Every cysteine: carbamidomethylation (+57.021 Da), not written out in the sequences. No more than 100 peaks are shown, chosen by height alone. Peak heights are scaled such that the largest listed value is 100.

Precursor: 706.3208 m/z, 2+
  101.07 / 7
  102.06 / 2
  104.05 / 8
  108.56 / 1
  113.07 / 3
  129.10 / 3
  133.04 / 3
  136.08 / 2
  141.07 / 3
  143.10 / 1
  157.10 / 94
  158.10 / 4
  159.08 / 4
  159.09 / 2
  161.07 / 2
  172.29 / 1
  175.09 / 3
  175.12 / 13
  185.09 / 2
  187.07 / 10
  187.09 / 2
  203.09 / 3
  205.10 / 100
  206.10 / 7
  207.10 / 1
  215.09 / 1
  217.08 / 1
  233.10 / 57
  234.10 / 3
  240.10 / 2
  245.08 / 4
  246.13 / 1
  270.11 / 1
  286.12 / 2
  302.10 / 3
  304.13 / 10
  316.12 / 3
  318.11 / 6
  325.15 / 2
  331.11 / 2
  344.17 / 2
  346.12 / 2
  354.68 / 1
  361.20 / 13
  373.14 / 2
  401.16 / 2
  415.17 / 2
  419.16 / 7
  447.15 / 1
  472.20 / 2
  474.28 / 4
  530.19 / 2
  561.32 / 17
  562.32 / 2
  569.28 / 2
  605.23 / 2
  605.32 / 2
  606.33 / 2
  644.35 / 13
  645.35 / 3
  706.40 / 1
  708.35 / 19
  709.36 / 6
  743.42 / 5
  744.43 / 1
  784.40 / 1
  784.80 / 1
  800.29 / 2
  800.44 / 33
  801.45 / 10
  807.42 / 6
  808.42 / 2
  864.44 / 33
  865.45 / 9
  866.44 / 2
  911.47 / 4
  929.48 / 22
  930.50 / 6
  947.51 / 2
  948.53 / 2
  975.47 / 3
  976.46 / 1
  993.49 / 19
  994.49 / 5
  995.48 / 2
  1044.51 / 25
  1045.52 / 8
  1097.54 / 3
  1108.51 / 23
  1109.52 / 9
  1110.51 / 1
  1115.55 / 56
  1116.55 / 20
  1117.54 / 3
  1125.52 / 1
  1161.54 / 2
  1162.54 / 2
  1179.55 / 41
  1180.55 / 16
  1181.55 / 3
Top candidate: TMADEGVM(ox)SLWR
Certainty: near certain
Modified residues: oxidation on M8 | Mass error: -0.1 ppm | Bonds covered: 10 of 11 | Order taken from the database: T1-M2
Matched peaks: 175.12 y1 +R, 361.20 y2 +W, 474.28 y3 +L, 561.32 y4 +S, 708.35 y5 +M(ox), 807.42 y6 +V, 864.44 y7 +G, 993.49 y8 +E, 1108.51 y9 +D, 1179.55 y10 +A, 233.10 b2 +TM, 304.13 b3 +A, 419.16 b4 +D, 605.23 b6 +EG, 344.17 y2-NH3, 644.35 y5-CH4SO, 800.44 y7-CH4SO, 929.48 y8-CH4SO, 975.47 y8-H2O, 976.46 y8-NH3, 1044.51 y9-CH4SO, 1115.55 y10-CH4SO, 1161.54 y10-H2O, 215.09 b2-H2O, 286.12 b3-H2O, 530.19 b5-H2O, 205.10 a2, 129.10 internal GV-CO, 157.10 internal GV, 159.08 internal AD-CO, 175.09 internal MA-CO, 187.07 internal AD, 203.09 internal MA, 217.08 internal DE-CO, 245.08 internal DE, 302.10 internal DEG, 316.12 internal ADE, 318.11 internal MAD, 373.14 internal ADEG, 447.15 internal MADE, 102.06 imm E, 104.05 imm M, 159.09 imm W, 158.10 internal GV 13C, 206.10 a2 13C, 234.10 b2 13C, 562.32 y4 13C, 645.35 y5-CH4SO 13C, 709.36 y5 13C, 801.45 y7-CH4SO 13C, 808.42 y6 13C, 865.45 y7 13C, 994.49 y8 13C, 1045.52 y9-CH4SO 13C, 1109.52 y9 13C, 1116.55 y10-CH4SO 13C, 1162.54 y10-H2O 13C, 1180.55 y10 13C, 1181.55 y10 13C2

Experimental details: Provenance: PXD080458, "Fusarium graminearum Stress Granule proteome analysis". Derived from Fusarium graminearum. Stress granule-enriched fraction separated by SDS-PAGE; bands excised and trypsin digested; EASY-nLC-1000 with PepMap C18, 90 min gradient; Q Exactive, positive mode, data-dependent top-10 HCD. The sample: extract: stress granule-enriched fraction. The sample was digested using trypsin. Instrument for these spectra: Q Exactive.